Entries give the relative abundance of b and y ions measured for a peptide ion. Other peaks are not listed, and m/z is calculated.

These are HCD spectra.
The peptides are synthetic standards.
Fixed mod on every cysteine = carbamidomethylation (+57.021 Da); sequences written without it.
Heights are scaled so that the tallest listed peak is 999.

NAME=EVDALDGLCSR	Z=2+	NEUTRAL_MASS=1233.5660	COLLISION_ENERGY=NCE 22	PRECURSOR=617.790
# peak_mz | INTENSITY | assignment
175.12 | 22 | y1
229.12 | 203 | b2
262.15 | 74 | y2
344.15 | 81 | b3
410.70 | 34 | y7²⁺
415.18 | 206 | b4
422.18 | 242 | y3
446.22 | 21 | y8²⁺
503.73 | 54 | y9²⁺
528.27 | 118 | b5
535.27 | 65 | y4
553.27 | 20 | y10²⁺
592.29 | 444 | y5
643.29 | 64 | b6
700.31 | 12 | b7
707.31 | 999 | y6
813.40 | 30 | b8
820.40 | 392 | y7
891.44 | 141 | y8
973.43 | 7 | b9
1006.46 | 443 | y9
1105.53 | 4 | y10

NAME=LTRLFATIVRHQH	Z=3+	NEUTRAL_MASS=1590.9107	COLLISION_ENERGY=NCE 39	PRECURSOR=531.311
# peak_mz | INTENSITY | assignment
156.08 | 999 | y1
186.12 | 8 | b3²⁺
215.14 | 44 | b2
284.14 | 54 | y2
316.20 | 8 | b5²⁺
338.69 | 12 | y5²⁺
371.24 | 127 | b3
395.23 | 17 | y6²⁺
402.24 | 19 | b7²⁺
421.19 | 56 | y3
445.75 | 16 | y7²⁺
484.32 | 46 | b4
554.80 | 9 | y9²⁺
577.30 | 80 | y4
586.37 | 365 | b10²⁺
631.39 | 99 | b5
654.90 | 179 | b11²⁺
676.36 | 195 | y5
702.43 | 147 | b6
718.93 | 152 | b12²⁺
739.92 | 28 | y12²⁺
789.45 | 81 | y6
803.48 | 162 | b7
890.50 | 50 | y7
916.56 | 63 | b8
961.53 | 26 | y8
1015.63 | 35 | b9
1108.60 | 14 | y9
1171.73 | 27 | b10

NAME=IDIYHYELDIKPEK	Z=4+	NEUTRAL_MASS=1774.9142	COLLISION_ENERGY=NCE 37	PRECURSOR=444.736
# peak_mz | INTENSITY | assignment
147.11 | 192 | y1
187.11 | 7 | y3²⁺
229.12 | 163 | b2
251.16 | 15 | y4²⁺
276.16 | 136 | y2
307.70 | 93 | y5²⁺
342.20 | 25 | b3
373.21 | 999 | y3
421.75 | 8 | y7²⁺
424.56 | 17 | y10³⁺
478.91 | 6 | y11³⁺
501.30 | 198 | y4
567.81 | 12 | y9²⁺
614.39 | 72 | y5
636.34 | 51 | y10²⁺
642.32 | 13 | b5
717.87 | 9 | y11²⁺
729.41 | 66 | y6
842.50 | 47 | y7
934.43 | 64 | b7
971.54 | 32 | y8
1134.60 | 57 | y9
1162.54 | 9 | b9

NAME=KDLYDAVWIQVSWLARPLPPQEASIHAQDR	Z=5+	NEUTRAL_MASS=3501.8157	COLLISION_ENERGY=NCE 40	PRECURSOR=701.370
# peak_mz | INTENSITY | assignment
175.12 | 999 | y1
244.13 | 194 | b2
245.12 | 221 | y4²⁺
290.15 | 71 | y2
313.65 | 314 | y5²⁺
357.21 | 131 | b3
413.71 | 88 | y7²⁺
418.20 | 195 | y3
449.23 | 67 | y8²⁺
489.24 | 463 | y4
520.27 | 107 | y14³⁺
520.28 | 107 | b4
572.30 | 65 | y15³⁺
626.30 | 559 | y5
626.31 | 559 | y11²⁺
635.30 | 220 | b5
674.83 | 274 | y12²⁺
706.34 | 277 | b6
739.38 | 223 | y6
805.41 | 604 | b7
826.42 | 336 | y7
893.47 | 117 | y16²⁺
897.45 | 224 | y8
950.01 | 179 | y17²⁺
991.49 | 291 | b8
1026.50 | 189 | y9
1043.05 | 118 | y18²⁺
1086.57 | 249 | y19²⁺
1104.57 | 130 | b9
1154.55 | 122 | y10
1251.61 | 233 | y11
1256.67 | 270 | y22²⁺